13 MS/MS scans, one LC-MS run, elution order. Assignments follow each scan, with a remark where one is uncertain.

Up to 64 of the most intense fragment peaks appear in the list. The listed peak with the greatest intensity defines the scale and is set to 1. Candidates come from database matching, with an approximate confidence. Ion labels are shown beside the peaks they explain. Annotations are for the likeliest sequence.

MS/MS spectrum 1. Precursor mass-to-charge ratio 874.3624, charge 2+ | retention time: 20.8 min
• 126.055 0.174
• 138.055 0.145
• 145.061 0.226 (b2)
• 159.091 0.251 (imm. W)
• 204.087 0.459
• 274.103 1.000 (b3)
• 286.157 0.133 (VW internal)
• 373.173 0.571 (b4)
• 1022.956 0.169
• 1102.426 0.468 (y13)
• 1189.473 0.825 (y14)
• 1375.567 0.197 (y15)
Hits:
#1 SGEVWSGGSGGSGHTDDVG (very likely, 90%)
Theoretical neutral mass: 1746.7081 Da; Precursor error: +1.2 ppm; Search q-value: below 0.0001; Order not fixed by the main ion series: S1-G2, G7-G19

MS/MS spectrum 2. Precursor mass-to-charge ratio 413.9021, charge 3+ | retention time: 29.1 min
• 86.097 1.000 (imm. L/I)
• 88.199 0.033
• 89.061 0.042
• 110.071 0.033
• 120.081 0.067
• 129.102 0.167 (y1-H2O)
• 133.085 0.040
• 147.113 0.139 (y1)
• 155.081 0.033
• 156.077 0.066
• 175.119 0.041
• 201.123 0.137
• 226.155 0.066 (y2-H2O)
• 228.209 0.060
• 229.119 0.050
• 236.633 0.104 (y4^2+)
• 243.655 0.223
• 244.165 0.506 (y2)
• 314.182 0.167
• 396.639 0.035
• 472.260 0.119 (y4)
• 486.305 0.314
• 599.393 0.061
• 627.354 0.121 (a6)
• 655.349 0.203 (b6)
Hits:
#1 AQREGLLPMPK (very likely, 90%)
Theoretical neutral mass: 1238.6805 Da; Precursor error: +3.2 ppm; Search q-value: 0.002; Order not fixed by the main ion series: A1-L6, P8-M9

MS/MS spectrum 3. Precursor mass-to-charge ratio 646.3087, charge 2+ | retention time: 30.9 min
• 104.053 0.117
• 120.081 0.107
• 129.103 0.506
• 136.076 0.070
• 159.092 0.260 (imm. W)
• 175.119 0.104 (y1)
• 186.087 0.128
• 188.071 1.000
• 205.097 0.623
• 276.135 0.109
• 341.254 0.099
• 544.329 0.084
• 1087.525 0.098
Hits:
#1 KEGDWLC(+57.02)VER (toss-up, 60%)
#2 something else (toss-up, 40%)

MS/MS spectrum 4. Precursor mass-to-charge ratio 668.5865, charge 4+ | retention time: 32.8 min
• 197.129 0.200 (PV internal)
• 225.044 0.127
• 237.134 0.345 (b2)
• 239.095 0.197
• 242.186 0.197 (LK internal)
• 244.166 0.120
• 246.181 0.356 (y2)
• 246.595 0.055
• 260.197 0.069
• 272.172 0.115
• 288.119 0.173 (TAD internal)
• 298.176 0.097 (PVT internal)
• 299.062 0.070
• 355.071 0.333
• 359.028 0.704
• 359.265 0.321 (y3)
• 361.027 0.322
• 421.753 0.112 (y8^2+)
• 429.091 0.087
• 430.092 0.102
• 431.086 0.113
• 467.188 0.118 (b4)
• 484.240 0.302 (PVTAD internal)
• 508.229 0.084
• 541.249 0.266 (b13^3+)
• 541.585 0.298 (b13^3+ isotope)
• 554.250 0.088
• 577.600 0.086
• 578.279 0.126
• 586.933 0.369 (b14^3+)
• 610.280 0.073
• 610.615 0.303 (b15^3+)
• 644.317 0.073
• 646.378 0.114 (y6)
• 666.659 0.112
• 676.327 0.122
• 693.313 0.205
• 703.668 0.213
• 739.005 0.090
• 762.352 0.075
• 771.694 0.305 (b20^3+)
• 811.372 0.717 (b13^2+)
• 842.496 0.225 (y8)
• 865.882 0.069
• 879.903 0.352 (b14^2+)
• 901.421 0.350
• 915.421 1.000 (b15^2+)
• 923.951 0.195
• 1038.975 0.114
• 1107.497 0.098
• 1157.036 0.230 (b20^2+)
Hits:
#1 VHDDVREWERPSDHAPVTADLKV (very likely, 90%)
Theoretical neutral mass: 2670.3150 Da; Precursor error: +0.7 ppm; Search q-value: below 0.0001; Order not fixed by the main ion series: V1-H2, V5-D13, P16-V17, T18-D20, K22-V23

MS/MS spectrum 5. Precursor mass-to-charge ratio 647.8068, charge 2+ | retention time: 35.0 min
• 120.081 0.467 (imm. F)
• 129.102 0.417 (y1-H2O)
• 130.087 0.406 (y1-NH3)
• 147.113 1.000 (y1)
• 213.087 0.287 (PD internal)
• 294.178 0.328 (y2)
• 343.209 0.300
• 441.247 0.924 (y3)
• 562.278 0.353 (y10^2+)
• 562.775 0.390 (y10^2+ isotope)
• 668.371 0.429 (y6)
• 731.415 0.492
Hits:
#1 GGGPDDQGAVFFK (very likely, 90%)
Theoretical neutral mass: 1293.5990 Da; Precursor error: +0.1 ppm; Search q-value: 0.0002; Order not fixed by the main ion series: P4-Q7, G8-V10

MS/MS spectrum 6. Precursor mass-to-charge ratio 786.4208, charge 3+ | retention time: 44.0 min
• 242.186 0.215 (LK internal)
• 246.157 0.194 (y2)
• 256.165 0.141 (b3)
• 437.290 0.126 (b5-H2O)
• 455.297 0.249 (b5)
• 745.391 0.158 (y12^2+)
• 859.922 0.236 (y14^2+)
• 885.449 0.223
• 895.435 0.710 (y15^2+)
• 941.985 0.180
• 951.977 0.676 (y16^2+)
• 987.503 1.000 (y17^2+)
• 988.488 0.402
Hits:
#1 AALKAIANDETLPLEERFEAR (very likely, 90%)
Theoretical neutral mass: 2356.2387 Da; Precursor error: +0.8 ppm; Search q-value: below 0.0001; Order not fixed by the main ion series: A1-L3, N8-D9, E10-E19, A20-R21

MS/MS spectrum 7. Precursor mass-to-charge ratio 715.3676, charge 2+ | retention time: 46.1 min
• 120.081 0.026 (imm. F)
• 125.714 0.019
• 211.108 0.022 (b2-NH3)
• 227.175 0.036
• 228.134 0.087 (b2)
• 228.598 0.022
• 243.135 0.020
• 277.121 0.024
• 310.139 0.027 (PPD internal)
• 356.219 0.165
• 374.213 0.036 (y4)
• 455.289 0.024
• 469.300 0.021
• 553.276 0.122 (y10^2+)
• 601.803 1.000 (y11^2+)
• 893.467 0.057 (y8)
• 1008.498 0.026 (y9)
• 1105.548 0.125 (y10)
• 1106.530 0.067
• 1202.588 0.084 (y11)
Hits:
#1 LNPPDMQFIGAAR (very likely, 90%)
Theoretical neutral mass: 1428.7184 Da; Precursor error: +1.6 ppm; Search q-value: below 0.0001; Order not fixed by the main ion series: L1-N2, M6-I9, G10-R13

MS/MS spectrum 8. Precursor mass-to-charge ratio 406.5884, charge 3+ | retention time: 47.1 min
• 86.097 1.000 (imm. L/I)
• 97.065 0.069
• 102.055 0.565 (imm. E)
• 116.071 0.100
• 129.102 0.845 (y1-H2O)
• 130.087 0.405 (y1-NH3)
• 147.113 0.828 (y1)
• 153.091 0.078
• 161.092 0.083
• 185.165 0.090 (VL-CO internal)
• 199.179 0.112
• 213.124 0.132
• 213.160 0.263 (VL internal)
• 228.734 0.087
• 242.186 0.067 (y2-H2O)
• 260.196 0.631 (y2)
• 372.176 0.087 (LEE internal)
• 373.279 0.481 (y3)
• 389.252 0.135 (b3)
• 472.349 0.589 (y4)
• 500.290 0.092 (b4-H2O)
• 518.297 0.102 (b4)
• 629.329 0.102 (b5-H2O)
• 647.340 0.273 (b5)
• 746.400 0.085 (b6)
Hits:
#1 KFLEEVVLLK (near certain, 99%)
Theoretical neutral mass: 1216.7431 Da; Precursor error: +0.2 ppm; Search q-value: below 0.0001; Order not fixed by the main ion series: K1-L3

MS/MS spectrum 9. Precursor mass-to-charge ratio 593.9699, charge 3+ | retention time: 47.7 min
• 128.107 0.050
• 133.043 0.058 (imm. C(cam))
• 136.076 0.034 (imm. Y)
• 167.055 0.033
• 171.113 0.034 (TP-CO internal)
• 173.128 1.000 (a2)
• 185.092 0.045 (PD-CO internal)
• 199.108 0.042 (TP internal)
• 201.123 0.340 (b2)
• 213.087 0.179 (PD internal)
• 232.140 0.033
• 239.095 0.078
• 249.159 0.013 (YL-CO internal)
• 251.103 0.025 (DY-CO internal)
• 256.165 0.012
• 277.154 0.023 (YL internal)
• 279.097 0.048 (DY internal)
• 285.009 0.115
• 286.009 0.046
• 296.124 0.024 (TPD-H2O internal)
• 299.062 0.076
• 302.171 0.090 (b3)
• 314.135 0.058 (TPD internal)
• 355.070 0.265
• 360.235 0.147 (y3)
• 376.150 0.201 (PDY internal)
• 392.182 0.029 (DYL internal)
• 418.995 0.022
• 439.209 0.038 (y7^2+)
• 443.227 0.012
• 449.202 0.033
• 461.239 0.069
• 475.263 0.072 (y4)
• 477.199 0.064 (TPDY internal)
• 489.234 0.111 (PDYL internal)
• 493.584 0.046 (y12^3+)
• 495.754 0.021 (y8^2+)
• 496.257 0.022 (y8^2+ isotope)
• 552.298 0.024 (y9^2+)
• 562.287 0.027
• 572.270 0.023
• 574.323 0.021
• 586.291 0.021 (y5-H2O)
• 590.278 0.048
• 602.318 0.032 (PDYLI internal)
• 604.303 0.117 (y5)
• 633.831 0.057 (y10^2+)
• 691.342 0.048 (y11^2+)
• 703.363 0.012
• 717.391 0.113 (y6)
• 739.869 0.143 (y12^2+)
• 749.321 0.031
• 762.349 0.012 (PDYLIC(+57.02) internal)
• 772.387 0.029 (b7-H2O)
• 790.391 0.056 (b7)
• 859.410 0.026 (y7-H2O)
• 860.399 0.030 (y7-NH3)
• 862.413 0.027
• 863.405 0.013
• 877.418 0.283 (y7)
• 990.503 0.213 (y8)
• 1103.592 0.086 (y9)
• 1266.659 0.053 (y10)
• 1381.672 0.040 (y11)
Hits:
#1 SITPDYLIC(+57.02)LEDGRK (near certain, 99%)
Theoretical neutral mass: 1778.8873 Da; Precursor error: +0.3 ppm; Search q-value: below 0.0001; Order not fixed by the main ion series: S1-I2, G13-K15

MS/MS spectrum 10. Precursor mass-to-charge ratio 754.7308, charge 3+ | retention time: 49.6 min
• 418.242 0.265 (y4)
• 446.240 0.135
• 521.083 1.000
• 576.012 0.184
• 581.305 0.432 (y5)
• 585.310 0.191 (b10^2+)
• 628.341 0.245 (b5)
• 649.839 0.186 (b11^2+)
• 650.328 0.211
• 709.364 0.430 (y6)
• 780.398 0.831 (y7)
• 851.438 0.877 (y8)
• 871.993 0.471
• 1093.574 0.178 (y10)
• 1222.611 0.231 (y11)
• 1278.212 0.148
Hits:
#1 RLKDDPTTLEELAAQYGVSR (very likely, 90%)
Theoretical neutral mass: 2261.1652 Da; Precursor error: +2.4 ppm; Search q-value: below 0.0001; Order not fixed by the main ion series: R1-D5, P6-L9, G17-R20

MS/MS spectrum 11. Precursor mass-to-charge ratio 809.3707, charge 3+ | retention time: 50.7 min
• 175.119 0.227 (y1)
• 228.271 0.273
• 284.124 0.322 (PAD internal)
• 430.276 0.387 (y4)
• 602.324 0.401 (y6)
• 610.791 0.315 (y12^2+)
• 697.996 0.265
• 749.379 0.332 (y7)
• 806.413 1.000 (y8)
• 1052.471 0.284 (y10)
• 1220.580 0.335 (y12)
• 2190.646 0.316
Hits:
#1 GTLEGC(+57.02)SVVSESPADMGFGDAAIR (very likely, 90%)
Theoretical neutral mass: 2425.0890 Da; Precursor error: +0.5 ppm; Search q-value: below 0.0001; Order not fixed by the main ion series: G1-S12, P13-A14, D15-M16, G19-D20, A21-I23

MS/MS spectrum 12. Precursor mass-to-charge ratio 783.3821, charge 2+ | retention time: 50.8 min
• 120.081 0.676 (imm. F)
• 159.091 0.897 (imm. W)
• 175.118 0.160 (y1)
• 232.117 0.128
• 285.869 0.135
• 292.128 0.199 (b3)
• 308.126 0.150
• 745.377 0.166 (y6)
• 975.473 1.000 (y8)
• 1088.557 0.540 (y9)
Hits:
#1 SGFWLTEEQEAIR (very likely, 90%)
Theoretical neutral mass: 1564.7522 Da; Precursor error: -1.6 ppm; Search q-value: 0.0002; Order not fixed by the main ion series: S1-F3, T6-E7, E8-I12

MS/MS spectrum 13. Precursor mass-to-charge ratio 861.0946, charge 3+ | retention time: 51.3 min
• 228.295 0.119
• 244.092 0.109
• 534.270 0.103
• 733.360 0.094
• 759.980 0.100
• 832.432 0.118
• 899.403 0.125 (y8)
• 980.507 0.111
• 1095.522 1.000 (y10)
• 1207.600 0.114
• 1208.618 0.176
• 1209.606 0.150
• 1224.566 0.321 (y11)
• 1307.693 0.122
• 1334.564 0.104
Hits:
#1 ASSPAGKFLIDNGVEPVDFNGYGAR (toss-up, 60%)
#2 something else (toss-up, 40%)

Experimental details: The sample originates from Caulobacter vibrioides. The sample: strain: NA1000 derivative; material: cells; extract: anti-FLAG co-immunoprecipitation after formaldehyde crosslinking. Proteolysis: trypsin. Fragmentation was carried out by HCD, with Q Exactive Plus as the instrument.